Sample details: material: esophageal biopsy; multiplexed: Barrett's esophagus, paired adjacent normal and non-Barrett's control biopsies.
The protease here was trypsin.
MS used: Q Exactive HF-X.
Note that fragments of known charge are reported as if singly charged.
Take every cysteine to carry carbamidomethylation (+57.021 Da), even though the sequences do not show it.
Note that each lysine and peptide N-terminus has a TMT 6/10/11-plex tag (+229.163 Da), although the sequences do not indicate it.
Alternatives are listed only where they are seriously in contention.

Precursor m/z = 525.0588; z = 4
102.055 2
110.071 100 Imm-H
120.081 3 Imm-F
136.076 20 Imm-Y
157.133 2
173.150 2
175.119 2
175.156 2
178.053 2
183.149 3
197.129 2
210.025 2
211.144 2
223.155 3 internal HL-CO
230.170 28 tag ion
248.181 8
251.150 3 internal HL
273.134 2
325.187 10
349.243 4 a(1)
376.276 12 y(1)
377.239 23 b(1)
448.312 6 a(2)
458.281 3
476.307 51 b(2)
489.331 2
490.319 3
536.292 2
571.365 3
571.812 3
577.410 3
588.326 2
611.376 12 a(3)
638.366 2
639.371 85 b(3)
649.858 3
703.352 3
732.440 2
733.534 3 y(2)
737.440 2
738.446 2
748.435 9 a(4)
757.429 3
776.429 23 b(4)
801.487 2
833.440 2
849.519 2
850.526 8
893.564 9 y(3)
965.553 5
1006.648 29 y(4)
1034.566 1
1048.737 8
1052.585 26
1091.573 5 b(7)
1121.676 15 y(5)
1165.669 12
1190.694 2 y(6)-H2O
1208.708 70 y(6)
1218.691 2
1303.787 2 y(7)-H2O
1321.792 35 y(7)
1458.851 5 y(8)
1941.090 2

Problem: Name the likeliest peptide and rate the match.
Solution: FVYHLSDLCKK
Assignment confidence: 0.99